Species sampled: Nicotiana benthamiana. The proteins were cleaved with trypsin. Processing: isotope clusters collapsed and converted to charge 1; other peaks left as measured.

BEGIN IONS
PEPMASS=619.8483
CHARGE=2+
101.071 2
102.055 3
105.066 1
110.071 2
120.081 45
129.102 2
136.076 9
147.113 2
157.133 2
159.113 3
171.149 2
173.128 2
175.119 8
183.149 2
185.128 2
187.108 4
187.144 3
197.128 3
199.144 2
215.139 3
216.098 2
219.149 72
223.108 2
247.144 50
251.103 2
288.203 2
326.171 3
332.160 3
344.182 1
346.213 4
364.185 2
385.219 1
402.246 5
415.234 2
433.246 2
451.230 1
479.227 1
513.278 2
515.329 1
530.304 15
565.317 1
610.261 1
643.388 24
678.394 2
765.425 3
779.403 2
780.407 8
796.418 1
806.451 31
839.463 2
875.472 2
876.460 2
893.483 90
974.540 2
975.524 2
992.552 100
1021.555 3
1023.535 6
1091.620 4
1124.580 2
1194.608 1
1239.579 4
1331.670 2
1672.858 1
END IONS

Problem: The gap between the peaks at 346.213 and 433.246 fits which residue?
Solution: Peak-to-peak difference 87.033; matches serine (S), residue mass 87.032.

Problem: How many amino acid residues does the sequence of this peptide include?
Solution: Residue count: 10.

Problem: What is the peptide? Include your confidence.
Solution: FVVSYLQNLR (firm, 99%)

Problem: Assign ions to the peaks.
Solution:
101.071	immonium Q
120.081	immonium F
136.076	immonium Y
159.113	internal-VS-CO
171.149	internal-VV-CO
175.119	y1
187.108	internal-VS
199.144	internal-VV
219.149	a2
223.108	internal-SY-CO
247.144	b2
251.103	internal-SY
288.203	y2
346.213	b3
364.185	internal-SYL
385.219	y3-NH3
402.246	y3
415.234	b4-H2O
433.246	b4
513.278	y4-NH3
530.304	y4
643.388	y5
806.451	y6
875.472	y7-H2O
876.460	y7-NH3
893.483	y7
974.540	y8-H2O
975.524	y8-NH3
992.552	y8
1091.620	y9

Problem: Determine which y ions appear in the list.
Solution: y1, y2, y3, y4, y5, y6, y7, y8 and y9.

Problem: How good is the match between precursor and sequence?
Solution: Calc. m/z 619.8482, error +0.1 ppm.

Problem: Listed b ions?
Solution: b2, b3 and b4.

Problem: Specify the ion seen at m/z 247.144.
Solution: At m/z 247.144: b2, corresponding to the first 2 residues (FV), charge 1+.